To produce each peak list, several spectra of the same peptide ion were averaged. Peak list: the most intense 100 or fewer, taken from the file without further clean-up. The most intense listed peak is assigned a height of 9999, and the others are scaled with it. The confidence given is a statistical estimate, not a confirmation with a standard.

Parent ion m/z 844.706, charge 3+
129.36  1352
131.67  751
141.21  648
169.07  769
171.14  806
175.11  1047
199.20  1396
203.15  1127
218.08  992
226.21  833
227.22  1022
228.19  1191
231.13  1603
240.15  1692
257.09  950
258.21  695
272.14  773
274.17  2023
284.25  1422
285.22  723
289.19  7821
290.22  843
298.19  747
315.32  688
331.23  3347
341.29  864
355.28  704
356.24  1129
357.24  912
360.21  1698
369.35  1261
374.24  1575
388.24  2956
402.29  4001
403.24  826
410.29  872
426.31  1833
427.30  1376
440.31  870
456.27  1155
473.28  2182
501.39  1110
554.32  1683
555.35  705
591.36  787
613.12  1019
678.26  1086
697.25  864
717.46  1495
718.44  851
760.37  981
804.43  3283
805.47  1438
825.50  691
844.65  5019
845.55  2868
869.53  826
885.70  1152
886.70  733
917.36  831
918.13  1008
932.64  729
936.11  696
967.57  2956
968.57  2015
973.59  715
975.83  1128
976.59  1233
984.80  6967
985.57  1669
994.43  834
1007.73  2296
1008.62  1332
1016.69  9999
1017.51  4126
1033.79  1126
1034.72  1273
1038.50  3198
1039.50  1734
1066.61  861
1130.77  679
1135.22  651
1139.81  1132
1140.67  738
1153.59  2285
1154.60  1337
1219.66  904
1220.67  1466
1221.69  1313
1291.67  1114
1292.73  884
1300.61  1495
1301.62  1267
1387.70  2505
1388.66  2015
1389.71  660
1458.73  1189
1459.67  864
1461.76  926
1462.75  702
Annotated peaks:
1016.69: y_18^2
289.19: y_2
402.29: b_4
331.23: b_3
804.43: y_6
1038.50: y_8
967.57: y_7
1387.70: y_11
1153.59: y_9
473.28: a_5
274.17: b_2
968.57: y_7 M+1
1388.66: y_11 M+1
426.31: y_3
1039.50: y_8 M+1
554.32: y_4
374.24: a_4
717.46: y_5
1300.61: y_10
805.47: y_6 M+1
1154.60: y_9 M+1
1301.62: y_10 M+1
1458.73: y_12
501.39: b_5
175.11: y_1
1459.67: y_12 M+1
718.44: y_5 M+1
917.36: y_16^2
403.24: b_4 M+1
272.14: y_2-17
555.35: y_4 M+1
Best candidate: LC(cam)GAVPTGGNM(ox)ASFDAYSYQHNR
Estimated probability: 99%
Elemental formula: C107H158N32O36S2 | Calculated mass: 2531.0958 Da | Matched intensity: 44% | Order not fixed by the main ion series: L1-C2, P6-T7, G8-M11

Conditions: The analysed material came from Zea mays. Method used for fragmentation: HCD. MS2 resolution: low (0.5 m/z tolerance).